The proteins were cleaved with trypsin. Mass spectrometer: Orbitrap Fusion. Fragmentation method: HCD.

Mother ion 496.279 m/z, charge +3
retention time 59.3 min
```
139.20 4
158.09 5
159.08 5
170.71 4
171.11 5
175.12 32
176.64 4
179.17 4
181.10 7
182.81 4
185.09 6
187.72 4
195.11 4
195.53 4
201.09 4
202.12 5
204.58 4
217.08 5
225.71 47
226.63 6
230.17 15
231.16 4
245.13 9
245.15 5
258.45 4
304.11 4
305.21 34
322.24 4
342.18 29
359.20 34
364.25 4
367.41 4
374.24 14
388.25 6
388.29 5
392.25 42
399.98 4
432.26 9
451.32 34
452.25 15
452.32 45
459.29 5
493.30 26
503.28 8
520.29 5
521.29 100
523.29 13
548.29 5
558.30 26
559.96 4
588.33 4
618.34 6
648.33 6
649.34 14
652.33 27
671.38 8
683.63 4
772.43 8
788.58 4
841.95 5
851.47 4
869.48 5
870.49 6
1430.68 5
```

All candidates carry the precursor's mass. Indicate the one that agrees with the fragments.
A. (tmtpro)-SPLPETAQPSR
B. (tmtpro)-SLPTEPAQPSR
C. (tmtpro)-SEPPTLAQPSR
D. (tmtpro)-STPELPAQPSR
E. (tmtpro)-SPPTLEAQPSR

Option C. Matched b and y ions per candidate: 5 for A, 5 for B, 9 for C, 6 for D and 5 for E.

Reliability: 0.99
Peak labels:
- y1-NH3, 158.09
- y1, 175.12
- int(PS), 185.09
- int(PP), 195.11
- y2-NH3, 245.13
- intact tag, 305.21
- y3-NH3, 342.18
- y3, 359.20
- a1, 364.25
- b1, 392.25
- a2, 493.30
- b2-H2O, 503.28
- b2, 521.29
- y5, 558.30
- b3, 618.34
- y6, 671.38
- y7, 772.43
- y8-H2O, 851.47
- y8, 869.48